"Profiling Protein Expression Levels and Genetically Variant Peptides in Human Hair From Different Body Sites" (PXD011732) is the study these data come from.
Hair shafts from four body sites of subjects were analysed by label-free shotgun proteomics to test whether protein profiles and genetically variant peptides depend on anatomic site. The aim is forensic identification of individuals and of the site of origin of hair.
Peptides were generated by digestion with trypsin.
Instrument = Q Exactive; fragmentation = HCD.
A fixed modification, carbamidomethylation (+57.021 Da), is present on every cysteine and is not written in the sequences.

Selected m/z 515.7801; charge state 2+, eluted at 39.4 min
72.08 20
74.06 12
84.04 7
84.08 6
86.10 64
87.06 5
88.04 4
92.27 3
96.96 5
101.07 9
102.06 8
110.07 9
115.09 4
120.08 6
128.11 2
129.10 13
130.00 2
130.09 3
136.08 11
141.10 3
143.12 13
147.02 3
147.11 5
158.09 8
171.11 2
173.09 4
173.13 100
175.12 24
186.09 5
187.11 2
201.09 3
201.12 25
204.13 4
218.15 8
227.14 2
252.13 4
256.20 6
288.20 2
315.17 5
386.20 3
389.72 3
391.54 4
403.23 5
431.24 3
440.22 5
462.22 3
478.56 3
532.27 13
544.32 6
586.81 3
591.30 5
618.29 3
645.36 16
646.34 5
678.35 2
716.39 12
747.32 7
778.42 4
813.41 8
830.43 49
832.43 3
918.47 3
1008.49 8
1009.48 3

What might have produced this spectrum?
TVNALEVER (0.99)

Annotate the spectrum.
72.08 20 imm(V)
74.06 12 a1
84.04 7 imm(E-H2O)
84.08 6 n/a
86.10 64 imm(L/I)
87.06 5 imm(N)
88.04 4 n/a
92.27 3 n/a
96.96 5 n/a
101.07 9 n/a
102.06 8 imm(E)
110.07 9 n/a
115.09 4 n/a
120.08 6 n/a
128.11 2 n/a
129.10 13 n/a
130.00 2 n/a
130.09 3 n/a
136.08 11 n/a
141.10 3 n/a
143.12 13 n/a
147.02 3 n/a
147.11 5 n/a
158.09 8 y1-NH3
171.11 2 n/a
173.09 4 n/a
173.13 100 a2
175.12 24 y1
186.09 5 NA internal
187.11 2 n/a
201.09 3 n/a
201.12 25 b2
204.13 4 n/a
218.15 8 n/a
227.14 2 n/a
252.13 4 n/a
256.20 6 n/a
288.20 2 n/a
315.17 5 b3
386.20 3 b4
389.72 3 n/a
391.54 4 n/a
403.23 5 y3
431.24 3 n/a
440.22 5 n/a
462.22 3 n/a
478.56 3 n/a
532.27 13 y4
544.32 6 n/a
586.81 3 n/a
591.30 5 n/a
618.29 3 n/a
645.36 16 y5
646.34 5 n/a
678.35 2 n/a
716.39 12 y6
747.32 7 n/a
778.42 4 n/a
813.41 8 y7-NH3
830.43 49 y7
832.43 3 n/a
918.47 3 n/a
1008.49 8 n/a
1009.48 3 n/a

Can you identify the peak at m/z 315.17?
mz=315.17; ion=b3; description=the first 3 residues (TVN), charge 1+

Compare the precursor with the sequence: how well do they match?
Taking 515.7800 as the calculated m/z, the error equals +0.2 ppm.

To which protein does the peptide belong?
Keratin, type I cuticular Ha7 (KRT37, O76014), residues 326 to 334 (other genes whose proteins hold it: 1).